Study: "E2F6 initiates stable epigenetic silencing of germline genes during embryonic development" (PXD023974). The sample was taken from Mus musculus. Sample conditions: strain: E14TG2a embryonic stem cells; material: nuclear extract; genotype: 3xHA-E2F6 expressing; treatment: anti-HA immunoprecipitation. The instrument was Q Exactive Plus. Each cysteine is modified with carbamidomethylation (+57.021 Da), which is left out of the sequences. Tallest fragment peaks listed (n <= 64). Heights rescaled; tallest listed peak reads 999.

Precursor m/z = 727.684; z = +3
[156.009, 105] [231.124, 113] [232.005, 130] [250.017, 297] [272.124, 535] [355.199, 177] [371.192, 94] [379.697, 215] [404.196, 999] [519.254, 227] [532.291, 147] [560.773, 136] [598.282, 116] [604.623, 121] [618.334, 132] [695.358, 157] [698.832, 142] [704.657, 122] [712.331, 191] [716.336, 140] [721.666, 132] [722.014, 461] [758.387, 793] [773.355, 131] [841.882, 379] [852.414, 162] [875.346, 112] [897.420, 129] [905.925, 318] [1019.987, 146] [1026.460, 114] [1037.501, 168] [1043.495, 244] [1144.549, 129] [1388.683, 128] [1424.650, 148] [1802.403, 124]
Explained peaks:
* 272.124 = b3
* 355.199 = internal-PEK
* 371.192 = b4
* 379.697 = y6^2+
* 404.196 = y3
* 519.254 = b10^2+
* 532.291 = y4
* 560.773 = b11-H2O^2+
* 598.282 = b12^2+
* 618.334 = b6-H2O
* 712.331 = b14^2+
* 722.014 = precursor-NH3^3+
* 758.387 = y6
* 773.355 = y14^2+
* 841.882 = y15^2+
* 852.414 = b8
* 897.420 = y16-NH3^2+
* 905.925 = y16^2+
* 1019.987 = y18^2+
* 1026.460 = y9-NH3
* 1037.501 = b10
* 1043.495 = y9
* 1144.549 = y10
Putative peptide: AAEVKHTDGQTGNNPEKPCK
Reliability: 0.99
PTMs: only the fixed ones; Formula: C89H145N29O33S; Matched intensity: 76%; Order not shown by the fragments: T7-D8, G9-Q10, P15-E16, P18-K20